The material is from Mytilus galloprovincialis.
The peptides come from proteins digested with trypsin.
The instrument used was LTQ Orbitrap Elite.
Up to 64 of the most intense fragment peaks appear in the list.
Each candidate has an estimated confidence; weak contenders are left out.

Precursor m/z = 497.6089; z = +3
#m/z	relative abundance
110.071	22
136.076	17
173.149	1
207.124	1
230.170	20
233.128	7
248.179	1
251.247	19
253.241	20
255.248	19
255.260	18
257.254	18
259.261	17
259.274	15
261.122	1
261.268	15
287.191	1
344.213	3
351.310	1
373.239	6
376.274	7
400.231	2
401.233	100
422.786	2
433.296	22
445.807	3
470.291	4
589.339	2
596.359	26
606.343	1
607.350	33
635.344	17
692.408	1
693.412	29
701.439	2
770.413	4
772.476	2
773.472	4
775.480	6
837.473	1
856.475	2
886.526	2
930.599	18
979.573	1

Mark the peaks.
y1	376.274
y2	433.296
y3	596.359
y4	693.412
y5	856.475
b1	287.191
b2	344.213
b3	401.233
b5	635.344
a3	373.239
a5	607.350
internal YP-CO	233.128
internal YP	261.122
H immonium	110.071
Y immonium	136.076
tag ion	230.170

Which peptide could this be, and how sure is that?
[TMT6plex]-GGGPHYPYGK[TMT6plex] (0.99)

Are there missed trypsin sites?
Missed sites: 0.